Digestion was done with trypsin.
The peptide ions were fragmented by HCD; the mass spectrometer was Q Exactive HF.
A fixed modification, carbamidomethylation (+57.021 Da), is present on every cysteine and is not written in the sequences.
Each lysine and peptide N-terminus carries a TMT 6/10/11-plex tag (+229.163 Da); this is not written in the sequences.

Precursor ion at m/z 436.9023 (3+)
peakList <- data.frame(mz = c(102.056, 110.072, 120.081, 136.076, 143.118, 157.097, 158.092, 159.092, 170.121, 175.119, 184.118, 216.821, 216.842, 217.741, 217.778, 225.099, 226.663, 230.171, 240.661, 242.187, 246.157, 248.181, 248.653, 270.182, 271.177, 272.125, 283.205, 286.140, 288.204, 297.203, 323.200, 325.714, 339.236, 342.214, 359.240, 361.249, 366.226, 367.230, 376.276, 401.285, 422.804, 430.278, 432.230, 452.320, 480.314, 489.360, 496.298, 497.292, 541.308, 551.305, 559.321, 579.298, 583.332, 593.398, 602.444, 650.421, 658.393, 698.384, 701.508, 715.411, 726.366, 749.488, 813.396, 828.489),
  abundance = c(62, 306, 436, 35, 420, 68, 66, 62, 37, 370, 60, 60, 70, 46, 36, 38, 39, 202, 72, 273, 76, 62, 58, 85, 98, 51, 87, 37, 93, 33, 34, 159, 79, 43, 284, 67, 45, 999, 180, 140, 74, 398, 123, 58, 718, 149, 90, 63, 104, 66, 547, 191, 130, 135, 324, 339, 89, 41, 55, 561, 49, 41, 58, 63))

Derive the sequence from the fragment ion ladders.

With m/z 436.9023 and charge 3+, the precursor has a neutral mass of 1307.685 Da.

y-ion series, C-terminus onward, starting at 19.018 (water plus a proton):
y1 175.119: +156.101 = R
y2 246.157: +71.038 = A
y3 359.240: +113.083 = L/I
y4 496.298: +137.058 = H
y5 583.332: +87.034 = S
The gap from the last y ion to the whole peptide (MH+) is 725.36, which corresponds to an open gap

b series read N-terminus first; origin at a proton (1.007):
b2 432.230: +431.223 = a gap that could be A + M, or D + S, after taking off the terminal +229.16
b3 579.298: +147.068 = F
b4 726.366: +147.068 = F
b5 813.396: +87.030 = S

Combined: [gap 431.223]FFSHLAR. These steps give only the mass of each gap. Any L could be I.

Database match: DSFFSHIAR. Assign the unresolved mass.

(+229.16)-DS accounts for the 431.223 gap (calc. 431.222).
The whole peptide comes to 1307.683 Da, against 1307.685 measured.

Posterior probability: 99%
What each peak is:
y1: 175.12
y2: 246.16
y3: 359.24
y4: 496.30
y4++: 248.65
y5: 583.33
b2: 432.23
b3: 579.30
b4: 726.37
b5: 813.40
y1-NH3: 158.09
y3-NH3: 342.21
a3: 551.31
imm. H: 110.07
imm. F: 120.08
intact tag: 230.17
Further peaks fit a co-eluting peptide: HLLGVEAALR [z=3] - y2 288.20, y4 430.28, b2 480.31, y5 559.32, b3 593.40, b4 650.42, y6 658.39, y7 715.41, b5 749.49, y8 828.49